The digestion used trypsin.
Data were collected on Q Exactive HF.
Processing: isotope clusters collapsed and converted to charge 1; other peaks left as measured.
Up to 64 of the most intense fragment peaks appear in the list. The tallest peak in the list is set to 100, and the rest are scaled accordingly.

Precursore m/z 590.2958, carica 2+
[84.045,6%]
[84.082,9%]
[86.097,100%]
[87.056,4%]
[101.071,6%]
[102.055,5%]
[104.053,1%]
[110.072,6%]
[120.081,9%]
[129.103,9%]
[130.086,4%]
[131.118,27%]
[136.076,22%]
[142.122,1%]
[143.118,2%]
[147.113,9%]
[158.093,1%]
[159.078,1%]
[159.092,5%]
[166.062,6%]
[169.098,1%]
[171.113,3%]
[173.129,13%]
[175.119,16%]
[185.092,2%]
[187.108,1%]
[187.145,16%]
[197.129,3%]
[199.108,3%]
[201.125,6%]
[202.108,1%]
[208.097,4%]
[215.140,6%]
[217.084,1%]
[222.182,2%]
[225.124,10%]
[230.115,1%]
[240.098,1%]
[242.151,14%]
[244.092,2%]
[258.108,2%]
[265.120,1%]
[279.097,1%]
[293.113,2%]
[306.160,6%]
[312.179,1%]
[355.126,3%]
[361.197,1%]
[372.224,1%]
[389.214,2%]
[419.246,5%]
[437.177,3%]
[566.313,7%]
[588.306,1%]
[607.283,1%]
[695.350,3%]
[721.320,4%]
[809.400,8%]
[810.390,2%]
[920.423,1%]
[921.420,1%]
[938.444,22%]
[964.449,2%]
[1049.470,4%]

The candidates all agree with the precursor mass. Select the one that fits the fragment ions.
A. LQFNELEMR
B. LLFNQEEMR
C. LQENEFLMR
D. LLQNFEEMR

Candidate C, LQENEFLMR.

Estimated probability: 0.99
Ion assignments: {"175.119": "y1", "306.160": "y2", "419.246": "y3", "566.313": "y4", "695.350": "y5", "809.400": "y6", "938.444": "y7", "242.151": "b2", "158.093": "y1-17", "920.423": "y7-18", "921.420": "y7-17", "1049.470": "y8-17", "225.124": "b2-17", "230.115": "int QE-28", "240.098": "int QE-18", "244.092": "int EN", "258.108": "int QE", "84.045": "immonium E-18", "86.097": "immonium L/I", "87.056": "immonium N", "101.071": "immonium Q", "102.055": "immonium E", "104.053": "immonium M", "120.081": "immonium F"}